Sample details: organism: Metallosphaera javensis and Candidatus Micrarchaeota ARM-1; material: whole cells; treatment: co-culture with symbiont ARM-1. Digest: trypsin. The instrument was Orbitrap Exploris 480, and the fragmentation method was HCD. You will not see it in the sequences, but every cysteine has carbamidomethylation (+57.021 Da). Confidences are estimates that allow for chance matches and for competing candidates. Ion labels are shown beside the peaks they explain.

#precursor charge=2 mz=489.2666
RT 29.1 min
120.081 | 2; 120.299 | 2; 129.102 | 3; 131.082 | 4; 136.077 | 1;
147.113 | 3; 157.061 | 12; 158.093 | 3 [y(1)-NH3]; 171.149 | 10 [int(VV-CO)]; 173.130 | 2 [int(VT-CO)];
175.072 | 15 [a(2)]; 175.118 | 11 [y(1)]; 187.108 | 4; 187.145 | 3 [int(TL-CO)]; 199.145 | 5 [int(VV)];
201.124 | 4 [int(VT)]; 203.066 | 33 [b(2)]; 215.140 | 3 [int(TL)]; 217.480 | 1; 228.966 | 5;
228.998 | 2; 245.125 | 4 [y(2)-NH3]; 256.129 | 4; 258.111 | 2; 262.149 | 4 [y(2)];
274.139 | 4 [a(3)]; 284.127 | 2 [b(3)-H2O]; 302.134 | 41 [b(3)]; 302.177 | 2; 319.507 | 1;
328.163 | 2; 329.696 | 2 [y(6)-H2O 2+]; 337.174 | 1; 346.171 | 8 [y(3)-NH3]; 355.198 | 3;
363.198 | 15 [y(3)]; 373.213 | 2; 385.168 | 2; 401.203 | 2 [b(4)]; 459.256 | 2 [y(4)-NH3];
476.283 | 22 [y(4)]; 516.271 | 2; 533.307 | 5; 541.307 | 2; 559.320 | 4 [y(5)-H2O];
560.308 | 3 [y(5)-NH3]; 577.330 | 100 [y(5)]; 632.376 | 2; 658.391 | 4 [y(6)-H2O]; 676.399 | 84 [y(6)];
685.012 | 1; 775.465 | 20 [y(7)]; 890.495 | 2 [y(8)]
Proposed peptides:
1. SDVVTLTSR	very strong, 99%
Modifications: none
Formula: C40H72N12O16
Theoretical neutral mass: 976.5189 Da
Bond coverage: 8 of 8
Observed mass: 976.519 Da